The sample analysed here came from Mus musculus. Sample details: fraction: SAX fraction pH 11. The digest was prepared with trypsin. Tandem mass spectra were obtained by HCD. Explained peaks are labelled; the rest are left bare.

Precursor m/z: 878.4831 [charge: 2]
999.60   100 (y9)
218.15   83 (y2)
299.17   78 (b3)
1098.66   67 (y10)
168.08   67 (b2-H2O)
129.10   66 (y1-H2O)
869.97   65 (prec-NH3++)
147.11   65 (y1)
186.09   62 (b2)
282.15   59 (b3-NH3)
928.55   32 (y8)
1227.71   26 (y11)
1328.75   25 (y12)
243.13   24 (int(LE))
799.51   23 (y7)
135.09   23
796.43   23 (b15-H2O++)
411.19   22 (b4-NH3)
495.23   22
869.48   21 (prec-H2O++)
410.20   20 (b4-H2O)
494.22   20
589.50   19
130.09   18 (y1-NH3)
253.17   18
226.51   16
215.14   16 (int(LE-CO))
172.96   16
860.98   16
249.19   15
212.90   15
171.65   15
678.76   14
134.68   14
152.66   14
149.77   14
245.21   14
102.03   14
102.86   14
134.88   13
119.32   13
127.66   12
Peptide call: QGLETEVAELRAQLAK (secure)
Modifications: none
Elemental formula: C75H130N22O26
Precursor error: -0.6 ppm
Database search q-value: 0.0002
Measured neutral mass: 1754.952 Da